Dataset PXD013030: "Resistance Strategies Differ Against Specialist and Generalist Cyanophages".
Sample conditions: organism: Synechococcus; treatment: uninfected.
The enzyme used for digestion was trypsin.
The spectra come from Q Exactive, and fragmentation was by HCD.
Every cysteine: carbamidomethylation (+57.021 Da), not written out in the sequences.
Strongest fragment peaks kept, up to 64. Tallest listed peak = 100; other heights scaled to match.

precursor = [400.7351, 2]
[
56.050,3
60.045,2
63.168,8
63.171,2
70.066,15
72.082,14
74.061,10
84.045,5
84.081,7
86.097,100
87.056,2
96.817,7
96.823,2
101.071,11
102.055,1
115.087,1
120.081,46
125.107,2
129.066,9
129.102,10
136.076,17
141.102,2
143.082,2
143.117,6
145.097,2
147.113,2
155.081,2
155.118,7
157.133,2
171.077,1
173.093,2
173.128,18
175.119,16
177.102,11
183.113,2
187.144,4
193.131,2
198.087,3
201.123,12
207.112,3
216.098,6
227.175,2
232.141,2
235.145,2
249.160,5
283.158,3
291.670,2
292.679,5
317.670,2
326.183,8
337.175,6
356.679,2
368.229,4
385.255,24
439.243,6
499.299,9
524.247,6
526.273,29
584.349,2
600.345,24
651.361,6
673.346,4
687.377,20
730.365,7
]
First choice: LSTNPLR 98%
Modified residues: none
Precursor error: +0.6 ppm
Backbone bonds with an ion: 5 of 6
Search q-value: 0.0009
Order taken from the database: P5-L6
Annotation:
[
56.050,3 "unknown"
60.045,2 "imm S"
63.168,8 "unknown"
63.171,2 "unknown"
70.066,15 "imm P"
72.082,14 "unknown"
74.061,10 "imm T"
84.045,5 "unknown"
84.081,7 "unknown"
86.097,100 "imm L/I"
87.056,2 "imm N"
96.817,7 "unknown"
96.823,2 "unknown"
101.071,11 "unknown"
102.055,1 "unknown"
115.087,1 "unknown"
120.081,46 "unknown"
125.107,2 "unknown"
129.066,9 "unknown"
129.102,10 "unknown"
136.076,17 "unknown"
141.102,2 "unknown"
143.082,2 "unknown"
143.117,6 "unknown"
145.097,2 "unknown"
147.113,2 "unknown"
155.081,2 "unknown"
155.118,7 "unknown"
157.133,2 "unknown"
171.077,1 "unknown"
173.093,2 "unknown"
173.128,18 "a2"
175.119,16 "y1"
177.102,11 "unknown"
183.113,2 "b2-H2O"
187.144,4 "unknown"
193.131,2 "unknown"
198.087,3 "TN-H2O internal"
201.123,12 "b2"
207.112,3 "unknown"
216.098,6 "TN internal"
227.175,2 "unknown"
232.141,2 "unknown"
235.145,2 "unknown"
249.160,5 "unknown"
283.158,3 "unknown"
291.670,2 "y5-H2O++"
292.679,5 "unknown"
317.670,2 "unknown"
326.183,8 "unknown"
337.175,6 "unknown"
356.679,2 "unknown"
368.229,4 "y3-NH3"
385.255,24 "y3"
439.243,6 "unknown"
499.299,9 "y4"
524.247,6 "unknown"
526.273,29 "unknown"
584.349,2 "unknown"
600.345,24 "y5"
651.361,6 "unknown"
673.346,4 "unknown"
687.377,20 "y6"
730.365,7 "unknown"
]